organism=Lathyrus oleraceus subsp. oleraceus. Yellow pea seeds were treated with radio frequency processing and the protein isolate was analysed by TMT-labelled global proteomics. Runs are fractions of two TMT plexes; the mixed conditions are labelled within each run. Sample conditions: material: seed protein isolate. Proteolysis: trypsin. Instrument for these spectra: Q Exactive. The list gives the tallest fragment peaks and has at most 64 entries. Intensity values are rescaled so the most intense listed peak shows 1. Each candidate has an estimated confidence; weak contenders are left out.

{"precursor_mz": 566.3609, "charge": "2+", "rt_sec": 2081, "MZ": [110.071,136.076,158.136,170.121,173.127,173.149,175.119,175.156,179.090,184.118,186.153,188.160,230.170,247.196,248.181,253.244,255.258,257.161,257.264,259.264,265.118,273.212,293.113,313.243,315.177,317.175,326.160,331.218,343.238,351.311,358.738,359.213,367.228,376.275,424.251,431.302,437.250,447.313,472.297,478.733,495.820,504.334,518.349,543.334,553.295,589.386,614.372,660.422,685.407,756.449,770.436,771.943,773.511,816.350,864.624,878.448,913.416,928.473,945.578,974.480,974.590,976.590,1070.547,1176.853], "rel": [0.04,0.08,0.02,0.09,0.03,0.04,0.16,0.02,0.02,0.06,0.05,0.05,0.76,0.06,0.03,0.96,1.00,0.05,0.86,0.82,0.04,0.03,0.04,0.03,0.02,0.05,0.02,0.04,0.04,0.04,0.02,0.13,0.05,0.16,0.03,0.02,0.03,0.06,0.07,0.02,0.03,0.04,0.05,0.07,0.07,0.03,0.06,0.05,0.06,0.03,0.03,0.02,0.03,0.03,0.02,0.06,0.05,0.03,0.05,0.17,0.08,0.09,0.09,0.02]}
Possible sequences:
1) [+229.1629]-EIAAAAK[+229.1629] (0.85)
Mods: a TMT 6/10/11-plex tag on the N-terminus and a TMT 6/10/11-plex tag on K7; Monoisotopic mass: 1130.7065 Da; Error: +0.7 ppm; Share of listed intensity explained: 21%; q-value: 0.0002; Precursor neutral mass: 1130.707 Da; Residues whose order the peaks leave open: none
Fragment ions: intact tag at 230.170, a1 at 331.218, b1 at 359.213, y1 at 376.275, y2 at 447.313, b2 at 472.297, y3 at 518.349, b3 at 543.334, y4 at 589.386, b4 at 614.372, y5 at 660.422, b5 at 685.407, b6 at 756.449, y6 at 773.511